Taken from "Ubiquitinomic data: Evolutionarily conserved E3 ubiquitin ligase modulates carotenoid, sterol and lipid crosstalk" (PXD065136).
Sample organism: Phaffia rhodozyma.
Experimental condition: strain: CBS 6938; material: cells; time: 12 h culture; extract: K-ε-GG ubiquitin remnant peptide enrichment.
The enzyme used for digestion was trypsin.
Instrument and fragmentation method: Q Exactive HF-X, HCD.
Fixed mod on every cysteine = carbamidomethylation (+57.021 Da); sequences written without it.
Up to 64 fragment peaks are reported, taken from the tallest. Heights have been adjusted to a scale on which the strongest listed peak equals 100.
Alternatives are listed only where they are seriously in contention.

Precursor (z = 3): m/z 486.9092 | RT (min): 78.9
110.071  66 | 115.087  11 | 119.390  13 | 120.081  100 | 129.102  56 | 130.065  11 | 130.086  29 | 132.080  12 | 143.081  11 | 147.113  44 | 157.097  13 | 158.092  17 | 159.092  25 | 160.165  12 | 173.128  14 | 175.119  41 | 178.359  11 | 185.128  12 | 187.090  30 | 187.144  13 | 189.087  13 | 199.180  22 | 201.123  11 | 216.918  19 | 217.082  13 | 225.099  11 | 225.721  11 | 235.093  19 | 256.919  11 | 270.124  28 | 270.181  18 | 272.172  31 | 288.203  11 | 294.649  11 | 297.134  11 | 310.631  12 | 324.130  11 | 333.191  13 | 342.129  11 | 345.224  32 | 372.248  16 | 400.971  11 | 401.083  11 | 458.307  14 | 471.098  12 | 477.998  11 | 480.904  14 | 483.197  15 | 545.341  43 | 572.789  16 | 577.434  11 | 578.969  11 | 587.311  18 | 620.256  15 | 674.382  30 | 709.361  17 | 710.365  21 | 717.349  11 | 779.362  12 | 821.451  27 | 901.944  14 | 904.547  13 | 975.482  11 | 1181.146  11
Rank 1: QWADHFESLGIR 0.99
Formula: C66H95N19O19; Calculated mass: 1457.7052 Da; Mass error: +0.4 ppm; Explained intensity: 40%; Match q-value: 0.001; From protein: Predicted GTP-binding protein MMR1 (A0A0F7SID2); Position in protein: 233-244; Species: Phaffia rhodozyma; Observed mass: 1457.706 Da
Peak identities: immonium F (120.081); immonium H (110.071); y5 (545.341); y1 (175.119); y3 (345.224); y6 (674.382); y7 (821.451); immonium W (159.092); y1-NH3 (158.092); y10++ (572.789); b4-H2O (483.197); b5-H2O (620.256); prec-H2O+++ (480.904); y4 (458.307); b5-H2O++ (310.631); int ADH (324.130); b2-H2O (297.134); y2 (288.203)